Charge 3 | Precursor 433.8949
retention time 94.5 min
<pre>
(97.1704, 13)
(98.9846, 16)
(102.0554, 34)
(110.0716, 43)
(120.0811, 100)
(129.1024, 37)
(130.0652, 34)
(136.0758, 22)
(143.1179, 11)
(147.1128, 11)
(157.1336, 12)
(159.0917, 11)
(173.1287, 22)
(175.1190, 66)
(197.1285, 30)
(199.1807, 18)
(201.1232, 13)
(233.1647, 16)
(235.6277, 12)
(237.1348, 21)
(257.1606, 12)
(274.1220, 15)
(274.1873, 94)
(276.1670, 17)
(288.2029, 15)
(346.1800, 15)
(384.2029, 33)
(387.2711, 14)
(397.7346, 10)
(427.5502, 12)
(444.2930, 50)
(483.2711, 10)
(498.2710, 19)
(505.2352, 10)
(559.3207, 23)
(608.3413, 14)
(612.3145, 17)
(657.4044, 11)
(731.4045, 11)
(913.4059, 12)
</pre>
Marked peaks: 175.1190 [y1]; 274.1873 [y2]; 387.2711 [y3]; 444.2930 [y4]; 559.3207 [y5]; 384.2029 [b3]; 483.2711 [b4]; 612.3145 [b5]; 913.4059 [b8]; 257.1606 [y2-NH3]; 237.1348 [int. VH]; 102.0554 [imm(E)]; 110.0716 [imm(H)]; 120.0811 [imm(F)]
Putative peptide: FVHVEEDGIVR
How sure: confident
Next best: none close
Modified residues: none | Explained intensity: 55% | Bond coverage: 8 of 10 | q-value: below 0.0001 | Taxon: Drosophila melanogaster

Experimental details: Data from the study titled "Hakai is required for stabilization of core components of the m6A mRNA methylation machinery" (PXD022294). Organism(s): Drosophila melanogaster. Experimental condition: strain: S2R+; material: cells; genotype: control knockdown (lacZ dsRNA). Protease for the digest: trypsin. Instrument and fragmentation method: Q Exactive Plus, HCD.